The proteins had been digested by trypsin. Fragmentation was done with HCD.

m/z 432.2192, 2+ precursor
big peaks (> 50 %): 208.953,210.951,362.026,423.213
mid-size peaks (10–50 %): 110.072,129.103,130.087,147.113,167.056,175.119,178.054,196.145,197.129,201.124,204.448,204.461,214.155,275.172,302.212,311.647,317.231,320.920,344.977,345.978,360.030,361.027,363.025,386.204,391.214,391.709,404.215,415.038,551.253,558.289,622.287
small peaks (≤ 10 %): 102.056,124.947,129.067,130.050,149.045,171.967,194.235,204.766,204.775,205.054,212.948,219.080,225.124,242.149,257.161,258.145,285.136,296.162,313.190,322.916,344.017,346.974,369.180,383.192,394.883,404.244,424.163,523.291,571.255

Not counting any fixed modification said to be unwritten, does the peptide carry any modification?
Yes, list oxidation on M4.

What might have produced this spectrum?
QLAM(+15.99)EQK 0.99

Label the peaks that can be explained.
y1 (147.113), y2 (275.172), y3 (404.215), y4 (551.253), y5 (622.287), y5(2+) (311.647), b2 (242.149), b3 (313.190), y1-H2O (129.103), y1-NH3 (130.087), y2-H2O (257.161), y2-NH3 (258.145), y3-H2O (386.204), y5-CH4SO (558.289), b2-NH3 (225.124), b3-NH3 (296.162), b5-H2O (571.255), a2 (214.155), p-H2O(2+) (423.213), imm(E) (102.056)

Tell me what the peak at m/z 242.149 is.
The ion at m/z 242.149 is b2, corresponding to the first 2 residues (QL), charge 1+.

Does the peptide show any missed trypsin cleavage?
No missed cleavages.

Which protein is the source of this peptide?
Dachshund homolog 1 (DACH1, Q9UI36), residues 667 to 673.

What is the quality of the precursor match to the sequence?
Taking 432.2182 as the calculated m/z, the error equals +2.3 ppm.